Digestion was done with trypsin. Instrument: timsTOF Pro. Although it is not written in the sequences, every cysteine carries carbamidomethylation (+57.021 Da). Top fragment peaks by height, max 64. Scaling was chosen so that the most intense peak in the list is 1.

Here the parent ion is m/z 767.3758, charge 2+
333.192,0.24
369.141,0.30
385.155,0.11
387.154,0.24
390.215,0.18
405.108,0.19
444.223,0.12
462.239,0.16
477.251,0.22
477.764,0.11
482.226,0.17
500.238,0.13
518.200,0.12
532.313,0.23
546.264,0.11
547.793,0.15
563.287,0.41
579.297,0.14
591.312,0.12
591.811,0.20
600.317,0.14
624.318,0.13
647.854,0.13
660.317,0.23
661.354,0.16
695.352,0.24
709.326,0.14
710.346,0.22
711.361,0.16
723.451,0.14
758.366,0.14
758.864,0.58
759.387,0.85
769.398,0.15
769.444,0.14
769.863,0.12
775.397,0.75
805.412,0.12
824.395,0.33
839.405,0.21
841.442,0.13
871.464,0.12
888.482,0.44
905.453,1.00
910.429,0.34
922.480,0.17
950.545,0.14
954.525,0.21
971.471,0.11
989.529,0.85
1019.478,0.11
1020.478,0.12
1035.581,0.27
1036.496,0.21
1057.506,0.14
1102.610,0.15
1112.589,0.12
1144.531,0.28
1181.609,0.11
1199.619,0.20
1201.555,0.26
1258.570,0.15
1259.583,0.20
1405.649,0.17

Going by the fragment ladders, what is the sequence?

Precursor m/z = 767.3758, charge = 2+, neutral mass = 1532.737 Da.

The y ions, taken from the C-terminus, build up from water plus a proton (19.018):
y2 333.192: +314.174 = a gap that fits K + W (order open)
y3 462.239: +129.047 = E
y4 563.287: +101.048 = T
y5 710.346: +147.059 = F
y6 839.405: +129.059 = E
y7 910.429: +71.024 = A
y8 1057.506: +147.077 = F
y9 1144.531: +87.025 = S
y10 1258.570: +114.039 = N
y11 1405.649: +147.079 = F
Delta (MH+ - last y): 128.10 = K

b series, N-terminal end first, starting from the mass of a proton (1.007):
b(n) 390.215: +389.208 = an unresolved gap
b(n) 477.251: +87.036 = S
b(n) 624.318: +147.067 = F
b(n) 695.352: +71.034 = A
b(n) 824.395: +129.043 = E
b(n) 971.471: +147.076 = F
b(n) 1201.555: +230.084 = a gap that fits E + T (order open)
Step from the final b ion to the whole peptide (MH+ - H2O): 314.18 = a gap that fits K + W (order open)

From these steps alone: KFNSFAEFTE(314.174 Da).

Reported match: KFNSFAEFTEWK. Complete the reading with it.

WK accounts for the 314.174 gap (calc. 314.174).
Peptide mass: 1532.730 Da (calculated).

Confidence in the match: confident, 99%
What each peak is:
mz,ion
333.192,y2
462.239,y3
563.287,y4
710.346,y5
839.405,y6
910.429,y7
1057.506,y8
1144.531,y9
1258.570,y10
1405.649,y11
390.215,b3
477.251,b4
624.318,b5
695.352,b6
824.395,b7
971.471,b8
1201.555,b10
444.223,y3-H2O
546.264,y4-NH3
758.366,precursor-H2O^2
758.864,precursor-NH3^2
1259.583,y10 iso1
Apparently also in the isolation window: ACGVTRPVISASITINEGSQLK [z=3] - y5 532.313, y6 661.354, y7 775.397, b8 841.442, y8 888.482, b9 954.525, y9 989.529, y10 1102.610, b11 1112.589, b12 1199.619